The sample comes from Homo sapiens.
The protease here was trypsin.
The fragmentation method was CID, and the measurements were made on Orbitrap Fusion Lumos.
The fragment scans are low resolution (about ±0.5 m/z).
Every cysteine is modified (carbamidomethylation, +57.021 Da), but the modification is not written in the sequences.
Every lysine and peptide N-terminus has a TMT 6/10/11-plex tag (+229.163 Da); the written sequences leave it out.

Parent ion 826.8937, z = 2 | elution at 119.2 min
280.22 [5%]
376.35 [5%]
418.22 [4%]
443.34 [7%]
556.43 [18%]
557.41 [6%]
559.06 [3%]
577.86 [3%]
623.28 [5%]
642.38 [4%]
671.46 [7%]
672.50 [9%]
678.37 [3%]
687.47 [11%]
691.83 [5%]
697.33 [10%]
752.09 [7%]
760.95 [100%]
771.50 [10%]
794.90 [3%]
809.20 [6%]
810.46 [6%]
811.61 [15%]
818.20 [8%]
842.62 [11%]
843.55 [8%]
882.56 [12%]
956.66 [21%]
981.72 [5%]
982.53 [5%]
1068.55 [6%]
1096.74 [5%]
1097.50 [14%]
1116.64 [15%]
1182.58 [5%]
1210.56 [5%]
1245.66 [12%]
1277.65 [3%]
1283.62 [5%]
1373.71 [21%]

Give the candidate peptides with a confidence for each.
NVIDGDLCEQFN
Match probability: 0.99

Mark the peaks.
y_2 280.22
b_2 443.34
b_3 556.43
b_3+i 557.41
b_4 671.46
y_5 697.33
y_6 810.46
p-H2O²⁺ 818.20
b_6 843.55
b_7 956.66
y_9 1097.50
b_8 1116.64
y_10 1210.56
b_9 1245.66
b_10 1373.71

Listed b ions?
b2, b3, b4, b6, b7, b8, b9 and b10.

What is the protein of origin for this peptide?
Splicing factor 3B subunit 3 (SF3B3, Q15393), residues 1172 to 1183.